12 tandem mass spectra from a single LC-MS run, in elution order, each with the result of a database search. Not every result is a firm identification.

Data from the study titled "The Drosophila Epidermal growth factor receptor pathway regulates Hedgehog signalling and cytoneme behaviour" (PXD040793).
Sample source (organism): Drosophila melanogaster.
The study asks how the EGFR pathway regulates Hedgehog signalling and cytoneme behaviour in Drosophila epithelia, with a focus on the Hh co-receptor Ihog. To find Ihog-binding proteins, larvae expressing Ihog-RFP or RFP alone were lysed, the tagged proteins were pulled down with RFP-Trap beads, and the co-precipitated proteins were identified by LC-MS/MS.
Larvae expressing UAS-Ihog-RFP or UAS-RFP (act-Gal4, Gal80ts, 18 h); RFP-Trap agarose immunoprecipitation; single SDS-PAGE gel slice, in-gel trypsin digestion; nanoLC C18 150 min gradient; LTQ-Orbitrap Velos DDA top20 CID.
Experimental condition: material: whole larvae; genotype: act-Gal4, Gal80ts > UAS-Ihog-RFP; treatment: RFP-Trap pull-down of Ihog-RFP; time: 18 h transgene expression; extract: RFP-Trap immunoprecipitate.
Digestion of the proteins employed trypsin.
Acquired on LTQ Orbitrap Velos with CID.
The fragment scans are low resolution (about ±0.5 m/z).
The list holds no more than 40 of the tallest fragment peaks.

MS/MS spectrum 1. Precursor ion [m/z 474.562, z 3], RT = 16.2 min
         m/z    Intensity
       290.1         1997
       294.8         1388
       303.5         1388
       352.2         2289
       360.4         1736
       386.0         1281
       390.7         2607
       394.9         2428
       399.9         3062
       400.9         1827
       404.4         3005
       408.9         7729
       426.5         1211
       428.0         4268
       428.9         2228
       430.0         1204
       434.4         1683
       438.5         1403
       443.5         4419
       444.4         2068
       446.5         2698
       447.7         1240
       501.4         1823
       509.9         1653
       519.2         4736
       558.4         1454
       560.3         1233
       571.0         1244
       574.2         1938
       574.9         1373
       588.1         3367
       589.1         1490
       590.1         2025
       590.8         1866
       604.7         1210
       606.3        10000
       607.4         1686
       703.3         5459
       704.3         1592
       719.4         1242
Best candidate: C[Carbamidomethyl]KPTSELSDTQR - 99%
Cleavages seen: 6 of 11 | Protein match: Proteasome subunit alpha type-1 (Prosalpha6, P12881) | Species: Drosophila melanogaster | Precursor neutral mass: 1420.664 Da | Order not fixed by the main ion series: C1-S5, Q11-R12
Explained peaks: 352.2: b6++, 360.4: y6++, 399.9: b7-H2O++, 404.4: y3, 408.9: b7++, 443.5: b8-H2O++, 509.9: b9++ or y9-H2O++, 519.2: y4, 560.3: b10++, 574.2: b5, 606.3: y5, 607.4: y5 M+1, 703.3: b6, 704.3: b6 M+1, 719.4: y6

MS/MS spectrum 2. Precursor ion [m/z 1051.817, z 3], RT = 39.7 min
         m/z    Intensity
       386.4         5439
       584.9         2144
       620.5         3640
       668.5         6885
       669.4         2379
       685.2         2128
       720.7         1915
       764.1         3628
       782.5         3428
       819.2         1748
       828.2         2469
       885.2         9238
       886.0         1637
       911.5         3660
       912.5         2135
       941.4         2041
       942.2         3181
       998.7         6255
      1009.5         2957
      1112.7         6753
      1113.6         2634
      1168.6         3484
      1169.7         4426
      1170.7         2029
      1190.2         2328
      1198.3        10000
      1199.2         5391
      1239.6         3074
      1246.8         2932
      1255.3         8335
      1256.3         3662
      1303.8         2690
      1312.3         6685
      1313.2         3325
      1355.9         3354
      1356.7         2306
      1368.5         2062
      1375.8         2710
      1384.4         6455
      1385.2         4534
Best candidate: AGGSNGSNNGNNNNLNQSAEAGSIENPGK[Carbamidomethyl]PGR - 55%; AGGSNGSNNGNNNNLNQSAEAGSIE[Carbamidomethyl]NPGKPGR - 10%
Precursor neutral mass: 3152.429 Da
Explained peaks (first sequence): 584.9: y11++, 620.5: y12++, 668.5: y6, 669.4: y6 M+1, 685.2: y13++, 720.7: y14++, 764.1: y15++, 782.5: y7, 828.2: y16++, 885.2: y17++, 911.5: y8, 912.5: y8 M+1, 941.4: y18++, 998.7: y19++, 1009.5: y30+++, 1112.7: y21++, 1168.6: y11, 1169.7: y22++, 1198.3: y23++, 1239.6: y12, 1255.3: y24++, 1312.3: y25++, 1355.9: y26++, 1368.5: b15-NH3, 1384.4: y27++

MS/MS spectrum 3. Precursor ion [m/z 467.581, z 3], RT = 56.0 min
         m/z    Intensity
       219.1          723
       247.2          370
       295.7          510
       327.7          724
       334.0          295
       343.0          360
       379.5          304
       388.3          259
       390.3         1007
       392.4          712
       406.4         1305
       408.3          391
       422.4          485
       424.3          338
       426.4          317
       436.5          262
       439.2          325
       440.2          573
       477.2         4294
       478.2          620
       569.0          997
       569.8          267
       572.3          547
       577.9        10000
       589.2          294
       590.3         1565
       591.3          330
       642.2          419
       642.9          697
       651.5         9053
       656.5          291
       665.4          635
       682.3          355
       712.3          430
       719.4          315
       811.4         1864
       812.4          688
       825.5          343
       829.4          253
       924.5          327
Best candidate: VFGH[Carbamidomethyl]ALEISNTR - 70%
Precursor neutral mass: 1399.721 Da
Explained peaks: 219.1: a2, 247.2: b2, 295.7: y5++, 390.3: y3, 406.4: b7++, 477.2: y4, 478.2: y4 M+1, 569.0: y10-H2O++, 572.3: y5-H2O, 577.9: y10++, 590.3: y5, 591.3: y5 M+1, 651.5: y11++, 682.3: b6, 719.4: y6, 811.4: b7, 812.4: b7 M+1, 924.5: b8

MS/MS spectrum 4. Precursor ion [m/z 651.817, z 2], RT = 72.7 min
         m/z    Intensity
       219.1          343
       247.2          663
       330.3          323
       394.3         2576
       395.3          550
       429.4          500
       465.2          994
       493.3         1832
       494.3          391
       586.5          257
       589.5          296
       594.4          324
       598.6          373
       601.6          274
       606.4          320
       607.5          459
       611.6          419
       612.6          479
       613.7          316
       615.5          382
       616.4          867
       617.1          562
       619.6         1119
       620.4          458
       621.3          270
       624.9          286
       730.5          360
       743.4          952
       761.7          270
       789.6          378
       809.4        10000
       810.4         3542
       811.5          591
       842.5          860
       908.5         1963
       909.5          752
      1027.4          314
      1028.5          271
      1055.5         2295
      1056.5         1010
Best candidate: M[Oxidation]VFVPTYEGSR picked at isotope +1 - 70%
Precursor neutral mass: 1301.619 Da (M+1 peak)
Explained peaks: 219.1: a2, 247.2: b2, 394.3: b3, 395.3: b3 M+1, 465.2: a4, 493.3: b4, 494.3: b4 M+1, 594.4: y5-NH3, 809.4: y7, 810.4: y7 M+1, 908.5: y8, 909.5: y8 M+1, 1055.5: y9, 1056.5: y9 M+1

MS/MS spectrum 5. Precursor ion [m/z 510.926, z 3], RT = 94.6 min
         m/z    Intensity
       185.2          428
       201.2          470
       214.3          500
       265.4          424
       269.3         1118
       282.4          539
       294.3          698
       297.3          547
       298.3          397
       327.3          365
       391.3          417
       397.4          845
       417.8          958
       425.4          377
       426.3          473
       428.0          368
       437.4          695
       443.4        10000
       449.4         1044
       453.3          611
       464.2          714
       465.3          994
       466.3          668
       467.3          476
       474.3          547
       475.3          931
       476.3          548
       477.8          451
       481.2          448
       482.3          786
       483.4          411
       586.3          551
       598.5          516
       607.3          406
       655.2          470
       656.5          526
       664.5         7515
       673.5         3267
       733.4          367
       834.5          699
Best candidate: IAPLETATM[Oxidation]YEFK picked at isotope +1 - 99%
Cleavages seen: 7 of 12 | Protein match: Interference hedgehog (ihog, Q9VM64) | Species: Drosophila melanogaster | Precursor neutral mass: 1529.756 Da (M+1 peak) | Order not fixed by the main ion series: I1-A2, L4-T6, Y10-E11, F12-K13
Explained peaks: 185.2: b2, 282.4: b3, 294.3: y2, 417.8: y6++, 453.3: y7++, 586.3: y4, 664.5: y11-H2O++, 673.5: y11++, 733.4: y5, 834.5: y6

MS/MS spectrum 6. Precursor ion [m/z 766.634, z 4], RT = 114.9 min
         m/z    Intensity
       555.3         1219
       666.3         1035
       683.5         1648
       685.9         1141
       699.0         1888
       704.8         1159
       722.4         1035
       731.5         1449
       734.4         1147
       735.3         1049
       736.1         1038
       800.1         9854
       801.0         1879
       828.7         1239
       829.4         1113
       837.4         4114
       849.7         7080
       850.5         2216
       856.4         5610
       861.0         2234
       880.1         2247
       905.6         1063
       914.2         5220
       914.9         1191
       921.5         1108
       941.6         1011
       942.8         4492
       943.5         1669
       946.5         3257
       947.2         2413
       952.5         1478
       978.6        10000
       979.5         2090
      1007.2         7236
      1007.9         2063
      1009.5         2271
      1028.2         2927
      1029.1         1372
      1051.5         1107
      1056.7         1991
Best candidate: ILAE[Carbamidomethyl]APDGGQVEEVSDTVDTWHFIHLK - 20%; ILAEAPDGGQVE[Carbamidomethyl]EVSDTVDTWHFIHLK - 5%
Precursor neutral mass: 3062.507 Da
Explained peaks (first sequence): 555.3: b5, 685.9: y17+++, 699.0: y11++, 800.1: y13++, 837.4: y22+++, 849.7: y14++, 861.0: y23+++, 914.2: y15++, 946.5: y25+++, 978.6: y16++, 1009.5: b10, 1028.2: y17++

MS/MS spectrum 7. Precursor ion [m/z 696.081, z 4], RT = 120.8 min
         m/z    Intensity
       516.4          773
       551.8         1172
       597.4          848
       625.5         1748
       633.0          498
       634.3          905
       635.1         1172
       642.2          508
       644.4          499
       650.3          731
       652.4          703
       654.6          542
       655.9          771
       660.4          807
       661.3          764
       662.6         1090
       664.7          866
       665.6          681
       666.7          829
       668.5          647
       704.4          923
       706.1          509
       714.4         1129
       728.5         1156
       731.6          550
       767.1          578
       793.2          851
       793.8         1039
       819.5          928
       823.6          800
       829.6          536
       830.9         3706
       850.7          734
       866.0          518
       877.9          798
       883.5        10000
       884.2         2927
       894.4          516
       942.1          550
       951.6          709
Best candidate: no peptide assigned
Precursor neutral mass: 2780.295 Da

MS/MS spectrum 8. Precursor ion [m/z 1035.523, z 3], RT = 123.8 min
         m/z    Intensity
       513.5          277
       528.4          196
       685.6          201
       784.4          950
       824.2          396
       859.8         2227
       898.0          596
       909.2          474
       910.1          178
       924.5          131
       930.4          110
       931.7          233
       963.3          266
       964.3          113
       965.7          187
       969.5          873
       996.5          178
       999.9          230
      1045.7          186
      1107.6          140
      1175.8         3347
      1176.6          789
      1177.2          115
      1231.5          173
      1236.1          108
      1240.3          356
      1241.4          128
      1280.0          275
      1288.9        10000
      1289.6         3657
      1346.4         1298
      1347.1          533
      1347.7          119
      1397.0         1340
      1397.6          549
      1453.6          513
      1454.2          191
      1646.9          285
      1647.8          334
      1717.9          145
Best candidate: VVLTDPEPYC[Carbamidomethyl]IVAPETVIFC[Carbamidomethyl]DGDPIKR picked at isotope +1 - 99%
Cleavages seen: 12 of 26 | Precursor neutral mass: 3103.547 Da (M+1 peak) | Order not fixed by the main ion series: P8-I11, P14-I18, F19-D21, G22-D23, P24-R27
Explained peaks: 513.5: y4, 528.4: b5, 685.6: y6, 784.4: y20+++, 824.2: y14++, 859.8: y15++ or y22+++, 898.0: y23+++, 909.2: y16++, 931.7: y24+++, 969.5: y25+++, 1107.6: y9, 1175.8: y20++, 1240.3: y21++, 1288.9: y22++, 1346.4: y23++, 1397.0: y24++, 1453.6: y25++, 1646.9: y14, 1647.8: y14 M+1, 1717.9: y15

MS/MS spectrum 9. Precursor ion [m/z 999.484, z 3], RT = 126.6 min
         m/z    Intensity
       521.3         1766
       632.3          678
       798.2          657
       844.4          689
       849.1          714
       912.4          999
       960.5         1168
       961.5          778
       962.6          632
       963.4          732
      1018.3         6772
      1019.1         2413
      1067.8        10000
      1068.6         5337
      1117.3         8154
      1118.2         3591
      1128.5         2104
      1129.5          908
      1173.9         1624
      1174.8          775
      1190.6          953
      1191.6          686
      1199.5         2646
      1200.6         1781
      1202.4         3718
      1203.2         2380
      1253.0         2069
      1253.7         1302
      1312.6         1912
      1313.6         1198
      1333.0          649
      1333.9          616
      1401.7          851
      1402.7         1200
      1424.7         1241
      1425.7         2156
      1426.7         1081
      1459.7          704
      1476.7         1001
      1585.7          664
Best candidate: DTNC[Carbamidomethyl]TGLVVPEITGLPHPNWNC[Carbamidomethyl]LVC[Carbamidomethyl]K picked at isotope +2 - 55%; DTNC[Carbamidomethyl]TGLVVPEITGLPHPN[Deamidated]WNC[Carbamidomethyl]LVC[Carbamidomethyl]K picked at isotope +1 - 15%; DTNC[Carbamidomethyl]TGLVVPEITGLPHPNWN[Deamidated]C[Carbamidomethyl]LVC[Carbamidomethyl]K picked at isotope +1 - 15%
Protein match: SET and MYND domain containing, arthropod-specific, member 9, isoform A (SmydA-9, Q9W373) | Species: Drosophila melanogaster | Precursor neutral mass: 2995.430 Da (M+2 peak)
Explained peaks (first sequence): 632.3: b6-NH3, 798.2: y13++, 844.4: b8-NH3, 960.5: b9, 1018.3: y17++, 1067.8: y18++, 1117.3: y19++, 1173.9: y20++, 1190.6: y9, 1191.6: y9 M+1, 1202.4: y21++, 1253.0: y22++, 1333.0: y23++, 1424.7: y11

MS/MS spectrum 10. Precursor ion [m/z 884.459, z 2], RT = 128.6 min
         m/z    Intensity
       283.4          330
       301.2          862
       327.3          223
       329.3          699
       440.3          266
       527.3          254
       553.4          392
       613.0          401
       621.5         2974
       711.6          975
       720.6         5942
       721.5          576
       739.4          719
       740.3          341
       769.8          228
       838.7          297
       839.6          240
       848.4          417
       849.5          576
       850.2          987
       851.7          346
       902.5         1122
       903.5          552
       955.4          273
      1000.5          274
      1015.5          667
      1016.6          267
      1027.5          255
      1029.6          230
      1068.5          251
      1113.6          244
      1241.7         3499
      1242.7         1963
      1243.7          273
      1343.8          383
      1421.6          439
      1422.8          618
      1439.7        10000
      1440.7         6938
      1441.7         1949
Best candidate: ATGVPTPEIYWLLNGH - 99%
Cleavages seen: 8 of 15 | Protein match: Interference hedgehog (ihog, Q9VM64) | Species: Drosophila melanogaster | Precursor neutral mass: 1766.903 Da | Order not fixed by the main ion series: A1-V4, P5-T6, P7-E8, N14-H16
Explained peaks: 301.2: a4, 327.3: y3, 329.3: b4, 440.3: y4, 527.3: b6, 553.4: y5, 621.5: y10++, 711.6: y12-H2O++, 720.6: y12++, 739.4: y6, 740.3: y6 M+1, 848.4: b9-H2O, 902.5: y7, 903.5: y7 M+1, 1015.5: y8, 1016.6: y8 M+1, 1029.6: b10, 1241.7: y10, 1242.7: y10 M+1, 1422.8: y12-NH3, 1439.7: y12, 1440.7: y12 M+1

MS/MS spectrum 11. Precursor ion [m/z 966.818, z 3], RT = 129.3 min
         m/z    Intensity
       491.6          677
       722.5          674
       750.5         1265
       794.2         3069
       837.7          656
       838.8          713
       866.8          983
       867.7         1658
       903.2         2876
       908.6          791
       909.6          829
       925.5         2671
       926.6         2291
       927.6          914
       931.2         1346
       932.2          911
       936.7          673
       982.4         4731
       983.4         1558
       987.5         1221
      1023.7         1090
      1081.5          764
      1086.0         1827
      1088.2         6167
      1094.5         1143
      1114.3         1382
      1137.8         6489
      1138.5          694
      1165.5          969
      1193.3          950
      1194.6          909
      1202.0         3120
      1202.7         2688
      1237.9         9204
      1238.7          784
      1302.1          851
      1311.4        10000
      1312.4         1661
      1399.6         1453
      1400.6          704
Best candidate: NYFAEVEQIAFSPAHLVPGVE[Carbamidomethyl]PSPDK - 30%; NYFAEVEQIAFSPAHLVPGVEPSPD[Carbamidomethyl]K - 30%
Precursor neutral mass: 2897.432 Da
Explained peaks (first sequence): 750.5: y14++, 794.2: y15++, 867.7: y16++, 903.2: y17++, 909.6: b16++, 982.4: y9, 983.4: y9 M+1, 1023.7: y19++, 1081.5: y10, 1086.0: b20++, 1088.2: y20++, 1094.5: b9, 1137.8: y21++, 1165.5: b10, 1194.6: y11, 1202.0: y22++, 1237.9: y23++, 1302.1: y24-H2O++, 1311.4: y24++, 1399.6: b12, 1400.6: b12 M+1

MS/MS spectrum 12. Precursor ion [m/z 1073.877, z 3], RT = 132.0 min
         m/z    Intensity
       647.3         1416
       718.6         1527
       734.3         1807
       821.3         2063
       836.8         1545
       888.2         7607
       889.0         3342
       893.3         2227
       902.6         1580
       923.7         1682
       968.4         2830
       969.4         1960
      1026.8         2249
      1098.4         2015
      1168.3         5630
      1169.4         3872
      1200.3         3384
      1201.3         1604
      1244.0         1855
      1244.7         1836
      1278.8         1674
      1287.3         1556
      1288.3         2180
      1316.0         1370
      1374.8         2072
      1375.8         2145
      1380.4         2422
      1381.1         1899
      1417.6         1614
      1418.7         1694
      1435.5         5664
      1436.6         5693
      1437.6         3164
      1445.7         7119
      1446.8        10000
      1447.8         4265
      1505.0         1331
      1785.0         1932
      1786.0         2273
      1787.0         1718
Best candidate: LALLSTFRPDFLAPELPAVAEFSSGETM[Oxidation]GH - 90%
Cleavages seen: 12 of 29 | Protein match: acetyl-CoA C-acyltransferase (Mtpbeta, O77466) | Species: Drosophila melanogaster | Precursor neutral mass: 3218.609 Da | Order not fixed by the main ion series: L1-R8, P9-L12, P14-E15, P17-V19, A20-E21, T27-H30
Explained peaks: 647.3: y6, 718.6: y14++ or a7, 734.3: y7, 821.3: y8, 836.8: b15++, 888.2: y17++, 893.3: b16++, 902.6: b8, 923.7: y18++, 968.4: y9, 969.4: y9 M+1, 1026.8: b19++, 1168.3: y11, 1169.4: y11 M+1, 1200.3: b22++, 1244.0: b23++, 1244.7: b11-NH3, 1287.3: b24++, 1316.0: b25++, 1374.8: b12, 1375.8: b12 M+1, 1380.4: b26++, 1417.6: y14-H2O, 1435.5: y14, 1436.6: y14 M+1, 1445.7: b13, 1785.0: b16, 1786.0: b16 M+1